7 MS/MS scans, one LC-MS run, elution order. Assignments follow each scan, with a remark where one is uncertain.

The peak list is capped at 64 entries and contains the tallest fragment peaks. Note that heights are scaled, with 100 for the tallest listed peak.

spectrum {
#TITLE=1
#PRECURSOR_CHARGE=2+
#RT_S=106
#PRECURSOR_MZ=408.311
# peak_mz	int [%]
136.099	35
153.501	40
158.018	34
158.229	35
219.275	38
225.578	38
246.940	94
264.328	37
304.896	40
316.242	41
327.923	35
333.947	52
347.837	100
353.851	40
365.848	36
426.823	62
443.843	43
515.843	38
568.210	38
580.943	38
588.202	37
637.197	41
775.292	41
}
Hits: no peptide assigned
Precursor neutral mass: 814.607 Da

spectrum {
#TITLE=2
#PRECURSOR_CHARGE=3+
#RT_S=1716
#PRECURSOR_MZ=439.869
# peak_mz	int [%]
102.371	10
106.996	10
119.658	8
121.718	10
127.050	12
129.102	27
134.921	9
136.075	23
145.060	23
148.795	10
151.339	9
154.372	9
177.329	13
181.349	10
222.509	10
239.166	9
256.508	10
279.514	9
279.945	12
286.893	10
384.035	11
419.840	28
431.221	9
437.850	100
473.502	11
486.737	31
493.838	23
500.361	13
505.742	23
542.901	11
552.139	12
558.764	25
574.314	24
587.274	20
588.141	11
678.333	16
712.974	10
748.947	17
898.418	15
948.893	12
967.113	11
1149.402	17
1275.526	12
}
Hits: none found
Precursor neutral mass: 1316.585 Da

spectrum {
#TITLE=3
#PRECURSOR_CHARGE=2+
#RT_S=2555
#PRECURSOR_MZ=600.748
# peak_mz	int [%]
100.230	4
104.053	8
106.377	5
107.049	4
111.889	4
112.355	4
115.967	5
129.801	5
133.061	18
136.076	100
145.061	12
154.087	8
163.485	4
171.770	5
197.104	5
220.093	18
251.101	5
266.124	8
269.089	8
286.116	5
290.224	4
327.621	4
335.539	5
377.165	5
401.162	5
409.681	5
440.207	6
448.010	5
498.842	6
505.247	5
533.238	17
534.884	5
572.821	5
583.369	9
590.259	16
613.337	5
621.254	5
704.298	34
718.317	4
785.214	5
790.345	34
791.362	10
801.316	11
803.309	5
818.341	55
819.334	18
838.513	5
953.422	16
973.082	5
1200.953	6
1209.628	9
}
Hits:
* GRMGMGNNYSGG (0.98)
PTMs: none | Matched intensity: 61% | Species: Homo sapiens | Precursor neutral mass: 1199.481 Da | Order taken from the database: G1-M5
Fragment ions: 104.053 is immonium M | 133.061 is y2+ | 136.076 is immonium Y | 145.061 is int. SG | 197.104 is b2-NH3+ | 220.093 is y3+ | 251.101 is int. YS | 286.116 is int. GNN | 401.162 is b8-NH3++ | 533.238 is b5+ | 590.259 is b6+ | 704.298 is b7+ | 790.345 is a8+ | 801.316 is b8-NH3+ | 818.341 is b8+

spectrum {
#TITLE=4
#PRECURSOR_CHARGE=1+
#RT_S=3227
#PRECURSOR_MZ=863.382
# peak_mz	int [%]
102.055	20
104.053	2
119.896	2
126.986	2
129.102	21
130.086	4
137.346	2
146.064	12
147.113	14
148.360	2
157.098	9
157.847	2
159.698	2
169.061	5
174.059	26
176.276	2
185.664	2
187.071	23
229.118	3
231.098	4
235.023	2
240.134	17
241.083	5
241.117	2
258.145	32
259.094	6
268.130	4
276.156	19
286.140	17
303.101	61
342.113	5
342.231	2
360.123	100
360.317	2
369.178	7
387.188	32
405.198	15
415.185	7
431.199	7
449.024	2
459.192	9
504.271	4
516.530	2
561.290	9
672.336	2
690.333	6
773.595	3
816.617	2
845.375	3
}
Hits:
* [Acetyl]-MEGLSDVA (0.70)
* PDM[Oxidation]LDEK (0.10)
Precursor neutral mass: 862.375 Da
Fragment ions under the best match: 102.055 is immonium E | 104.053 is immonium M | 146.064 is a1+ | 169.061 is int. EG-H2O | 174.059 is b1+ | 187.071 is int. EG | 240.134 is int. GLS-H2O | 258.145 is int. GLS | 286.140 is y3-H2O+ | 303.101 is b2+ | 360.123 is b3+ | 387.188 is int. EGLS | 504.271 is y5+ | 561.290 is y6+ | 690.333 is y7+ | 845.375 is parent-H2O+

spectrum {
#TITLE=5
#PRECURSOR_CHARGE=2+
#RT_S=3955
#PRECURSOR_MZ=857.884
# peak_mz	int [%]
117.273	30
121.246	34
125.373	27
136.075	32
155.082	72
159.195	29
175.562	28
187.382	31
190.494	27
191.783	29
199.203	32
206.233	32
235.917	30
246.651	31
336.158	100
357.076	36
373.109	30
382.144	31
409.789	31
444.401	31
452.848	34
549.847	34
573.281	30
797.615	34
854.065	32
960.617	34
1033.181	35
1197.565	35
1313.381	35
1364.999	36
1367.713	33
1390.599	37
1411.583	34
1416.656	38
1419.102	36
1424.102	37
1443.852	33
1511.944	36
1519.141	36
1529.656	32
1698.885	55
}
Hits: not identified
Precursor neutral mass: 1713.753 Da

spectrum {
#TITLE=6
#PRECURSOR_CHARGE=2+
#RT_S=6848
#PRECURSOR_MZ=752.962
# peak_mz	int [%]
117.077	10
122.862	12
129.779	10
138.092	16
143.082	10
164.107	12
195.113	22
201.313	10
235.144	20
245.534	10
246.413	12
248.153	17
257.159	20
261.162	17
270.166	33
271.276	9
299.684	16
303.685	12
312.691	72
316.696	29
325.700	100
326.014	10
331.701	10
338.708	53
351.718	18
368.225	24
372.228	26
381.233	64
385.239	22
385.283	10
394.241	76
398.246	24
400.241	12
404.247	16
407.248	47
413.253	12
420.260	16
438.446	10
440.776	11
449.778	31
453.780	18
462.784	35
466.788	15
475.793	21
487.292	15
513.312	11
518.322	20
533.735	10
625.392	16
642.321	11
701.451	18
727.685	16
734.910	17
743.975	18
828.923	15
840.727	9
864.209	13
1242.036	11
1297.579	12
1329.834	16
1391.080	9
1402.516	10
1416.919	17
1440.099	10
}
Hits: unknown
Precursor neutral mass: 1503.909 Da

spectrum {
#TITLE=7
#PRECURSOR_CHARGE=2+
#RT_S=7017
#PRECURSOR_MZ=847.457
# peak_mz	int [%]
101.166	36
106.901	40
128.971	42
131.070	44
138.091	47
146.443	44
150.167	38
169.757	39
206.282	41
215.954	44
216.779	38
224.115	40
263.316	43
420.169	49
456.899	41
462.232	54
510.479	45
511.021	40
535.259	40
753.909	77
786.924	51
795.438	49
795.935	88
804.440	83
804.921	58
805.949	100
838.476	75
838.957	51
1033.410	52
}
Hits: unassigned
Precursor neutral mass: 1692.899 Da

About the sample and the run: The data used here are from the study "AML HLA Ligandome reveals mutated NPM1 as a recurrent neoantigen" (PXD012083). The sample was prepared from Homo sapiens. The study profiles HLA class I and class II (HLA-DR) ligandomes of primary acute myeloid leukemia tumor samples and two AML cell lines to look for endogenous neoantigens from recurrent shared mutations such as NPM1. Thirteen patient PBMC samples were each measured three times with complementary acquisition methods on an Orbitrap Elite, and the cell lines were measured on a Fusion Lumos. Sample conditions: material: peripheral blood mononuclear cells; clinical group: acute myeloid leukemia; extract: HLA-bound peptides (immunoprecipitation). Take into account that no protease digestion was applied to these peptides. Fragmentation was done with HCD.